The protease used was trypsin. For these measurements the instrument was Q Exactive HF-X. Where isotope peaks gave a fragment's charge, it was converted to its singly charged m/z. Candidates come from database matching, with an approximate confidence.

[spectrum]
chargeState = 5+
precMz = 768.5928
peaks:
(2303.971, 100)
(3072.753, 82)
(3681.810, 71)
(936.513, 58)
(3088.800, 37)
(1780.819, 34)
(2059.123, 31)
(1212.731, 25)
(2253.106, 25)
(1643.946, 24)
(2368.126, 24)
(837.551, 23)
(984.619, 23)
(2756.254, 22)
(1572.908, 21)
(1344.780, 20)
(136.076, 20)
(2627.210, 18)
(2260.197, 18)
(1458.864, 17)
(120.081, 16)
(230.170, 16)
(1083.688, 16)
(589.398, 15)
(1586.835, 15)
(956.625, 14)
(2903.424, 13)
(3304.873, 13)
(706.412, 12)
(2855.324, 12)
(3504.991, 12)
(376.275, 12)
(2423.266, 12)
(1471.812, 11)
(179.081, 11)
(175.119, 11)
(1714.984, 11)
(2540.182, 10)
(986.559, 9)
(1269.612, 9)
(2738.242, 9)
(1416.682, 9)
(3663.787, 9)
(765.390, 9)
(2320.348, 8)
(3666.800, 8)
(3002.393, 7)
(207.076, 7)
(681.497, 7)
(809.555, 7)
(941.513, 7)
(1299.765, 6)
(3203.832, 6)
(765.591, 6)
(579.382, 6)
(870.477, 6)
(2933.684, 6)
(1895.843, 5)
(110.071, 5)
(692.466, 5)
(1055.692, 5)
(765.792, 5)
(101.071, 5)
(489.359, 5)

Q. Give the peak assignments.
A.
- y1 +R, 175.12
- y3 +GK[+229.1629], 589.40
- y6 +SME, 936.51
- y9 +SMD, 1269.61
- y10 +F, 1416.68
- y13 +SNY, 1780.82
- y14 +N[+0.9840], 1895.84
- y15 +K[+229.1629], 2253.11
- y16 +D, 2368.13
- y18 +GD, 2540.18
- y19 +S, 2627.21
- y20 +E, 2756.25
- y21 +V, 2855.32
- y22 +F, 3002.39
- b5, 837.55
- b6 +F, 984.62
- b7 +V, 1083.69
- b8 +E, 1212.73
- b9 +S, 1299.77
- b11 +GD, 1471.81
- b12 +D, 1586.84
- b14 +K[+229.1629]N[+0.9840], 2059.12
- b16 +SN, 2260.20
- b17 +Y, 2423.27
- b21, 2903.42
- y20-H2O, 2738.24
- b3-NH3, 579.38
- b4-NH3, 692.47
- a5, 809.56
- a6, 956.63
- a7, 1055.69
- Q immonium, 101.07
- F immonium, 120.08
- Y immonium, 136.08
- tag ion, 230.17

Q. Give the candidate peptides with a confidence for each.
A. [+229.1629]-RPIIQFVESGDDK[+229.1629]N[+0.9840]SNYFSMDSMEGK[+229.1629]R
Probability correct: 95%

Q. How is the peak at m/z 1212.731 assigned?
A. Peak at m/z 1212.731, assigned b8: the first 8 residues (RPIIQFVE), charge 1+.

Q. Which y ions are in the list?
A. y1, y3, y6, y9, y10, y13, y14, y15, y16, y18, y19, y20, y21 and y22.